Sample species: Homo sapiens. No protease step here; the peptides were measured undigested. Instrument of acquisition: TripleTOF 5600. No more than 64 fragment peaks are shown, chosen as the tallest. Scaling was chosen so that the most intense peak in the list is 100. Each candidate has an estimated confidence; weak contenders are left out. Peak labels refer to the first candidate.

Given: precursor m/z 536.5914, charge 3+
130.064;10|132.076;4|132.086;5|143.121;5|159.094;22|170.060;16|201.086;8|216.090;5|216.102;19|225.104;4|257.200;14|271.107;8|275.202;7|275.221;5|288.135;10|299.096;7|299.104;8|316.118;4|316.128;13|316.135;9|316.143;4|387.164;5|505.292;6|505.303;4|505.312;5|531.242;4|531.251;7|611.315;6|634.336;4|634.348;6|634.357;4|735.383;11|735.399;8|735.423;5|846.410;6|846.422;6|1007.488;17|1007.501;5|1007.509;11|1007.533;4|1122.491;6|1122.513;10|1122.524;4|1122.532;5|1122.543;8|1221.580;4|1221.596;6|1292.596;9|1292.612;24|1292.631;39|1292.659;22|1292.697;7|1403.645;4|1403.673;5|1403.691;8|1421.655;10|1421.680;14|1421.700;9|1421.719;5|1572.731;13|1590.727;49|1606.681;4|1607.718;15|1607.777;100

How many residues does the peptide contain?
Residues: 14.

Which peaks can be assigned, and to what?
275.202 → y2 +KK
505.303 → y4 +TE
634.336 → y5 +E
735.383 → y6 +T
1007.501 → y9 +GSQ
1122.524 → y10 +D
1221.596 → y11 +V
611.315 → y11²⁺
1292.631 → y12 +A
1421.680 → y13 +E
316.128 → b2 +WE
387.164 → b3 +A
257.200 → y2-H2O
846.422 → y7-NH3
1403.673 → y13-H2O
288.135 → a2
159.094 → immonium W

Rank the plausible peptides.
WEAVDGSQTETEKK 99%

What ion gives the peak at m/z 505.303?
m/z 505.303 is identified as y4, representing the last 4 residues (TEKK), charge 1+.